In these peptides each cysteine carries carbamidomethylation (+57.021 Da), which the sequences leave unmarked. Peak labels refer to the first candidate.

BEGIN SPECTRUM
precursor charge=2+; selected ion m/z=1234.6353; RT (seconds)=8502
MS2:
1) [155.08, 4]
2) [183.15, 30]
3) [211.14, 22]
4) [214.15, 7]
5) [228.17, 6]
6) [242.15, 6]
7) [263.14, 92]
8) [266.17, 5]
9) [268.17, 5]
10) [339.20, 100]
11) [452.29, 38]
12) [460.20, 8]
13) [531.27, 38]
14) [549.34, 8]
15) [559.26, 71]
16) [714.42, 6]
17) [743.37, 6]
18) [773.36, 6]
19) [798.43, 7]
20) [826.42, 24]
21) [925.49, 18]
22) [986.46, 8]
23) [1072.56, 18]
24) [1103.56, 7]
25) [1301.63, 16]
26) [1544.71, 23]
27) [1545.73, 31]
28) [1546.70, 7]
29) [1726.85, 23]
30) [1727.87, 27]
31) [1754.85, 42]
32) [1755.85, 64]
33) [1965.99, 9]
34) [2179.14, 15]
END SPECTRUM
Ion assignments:
| m/z | ion |
|---|---|
| 263.14 | y2 |
| 714.42 | y6 |
| 460.20 | b4 |
| 559.26 | b5 |
| 826.42 | b8 |
| 925.49 | b9 |
| 1072.56 | b10 |
| 1301.63 | b13 |
| 1544.71 | b15 |
| 1754.85 | b17 |
| 1103.56 | b21++ |
| 2179.14 | y21-H2O |
| 531.27 | a5 |
| 798.43 | a8 |
| 1726.85 | a17 |
| 155.08 | internal PG |
| 183.15 | internal PL-CO |
| 211.14 | internal PL |
| 214.15 | internal IQ-CO |
| 242.15 | internal IQ |
| 268.17 | internal PGI |
| 339.20 | internal PIQ |
| 452.29 | internal LPIQ |
| 549.34 | internal PLPIQ |
| 1545.73 | b15 13C |
| 1755.85 | b17 13C |
Peptide candidates:
  RDGMVPGIVFGGDNEPLPIQIPF: fairly high, 90%
Mods: none; Matched intensity: 91%; Bond coverage: 9 of 22; Protein match: Large ribosomal subunit protein bL25 (rplY, Q5LV90); Protein positions: 26-48; Taxon: Ruegeria pomeroyi; Termini: one end was not made by the enzyme; Residues the ladder does not order: R1-M4, P6-I8, G11-D13, N14-E15, P16-L17, P18-I21, P22-F23

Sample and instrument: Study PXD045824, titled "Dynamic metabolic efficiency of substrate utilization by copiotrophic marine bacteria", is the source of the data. Species in the dataset: Alteromonas macleodii and Ruegeria pomeroyi DSS-3. Recorded for this sample: strain: DSS-3; material: cells; medium: acetate. The protein sample was treated with trypsin for digestion. MS used: Orbitrap Fusion.